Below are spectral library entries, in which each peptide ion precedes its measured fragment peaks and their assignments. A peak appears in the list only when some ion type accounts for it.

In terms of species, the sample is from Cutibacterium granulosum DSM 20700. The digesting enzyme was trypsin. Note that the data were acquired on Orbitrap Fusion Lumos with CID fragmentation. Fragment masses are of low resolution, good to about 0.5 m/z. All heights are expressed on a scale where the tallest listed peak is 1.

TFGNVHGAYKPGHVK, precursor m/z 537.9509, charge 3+
<peaks>
221.13,0.32 = a2;
249.17,0.13 = b2;
474.35,0.04 = b9(2+);
478.95,0.03 = y9(2+);
501.27,0.02 = b5-18;
520.43,0.09 = y5-17;
532.33,0.13 = p-18(3+);
547.45,0.06 = y10(2+);
682.70,1.00 = y13(2+);
733.47,0.04 = b14(2+);
756.12,0.06 = y14(2+)
</peaks>
Match confidence: confident